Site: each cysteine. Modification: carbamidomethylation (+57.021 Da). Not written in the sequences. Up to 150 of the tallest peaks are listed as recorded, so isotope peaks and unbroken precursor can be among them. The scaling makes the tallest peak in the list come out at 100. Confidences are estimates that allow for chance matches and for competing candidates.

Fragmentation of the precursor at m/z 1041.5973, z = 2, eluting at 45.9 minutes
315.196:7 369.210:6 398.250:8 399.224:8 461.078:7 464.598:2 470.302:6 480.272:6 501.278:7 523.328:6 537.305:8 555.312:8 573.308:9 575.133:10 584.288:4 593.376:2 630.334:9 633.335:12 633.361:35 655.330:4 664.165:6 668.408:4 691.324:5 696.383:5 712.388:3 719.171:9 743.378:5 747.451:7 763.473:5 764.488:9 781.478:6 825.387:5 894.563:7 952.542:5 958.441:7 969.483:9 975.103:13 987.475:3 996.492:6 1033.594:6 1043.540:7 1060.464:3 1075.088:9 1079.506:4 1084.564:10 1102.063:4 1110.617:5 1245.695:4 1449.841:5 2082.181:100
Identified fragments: p 2082.18; y5 633.36; b6-H2O 537.31; b4 399.22; b6 555.31; b5-H2O 480.27; b8 781.48; b15 1449.84; b8-H2O 763.47; b10 952.54; b7 668.41
Plausible peptides:
- TPISVGLLGNAAELLPELFK (prob. 90%)
Mods: none
Error: +1.3 ppm
Cleavages seen: 6 of 19
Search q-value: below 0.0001
Protein match: Urocanate hydratase (hutU, B8H2R9)
Protein positions: 232-251
Measured neutral mass: 2081.180 Da

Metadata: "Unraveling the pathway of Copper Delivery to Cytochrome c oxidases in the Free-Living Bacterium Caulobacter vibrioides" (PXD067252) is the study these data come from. Sample from Caulobacter vibrioides NA1000. Protease: trypsin. Tandem mass spectra were obtained on timsTOF Pro.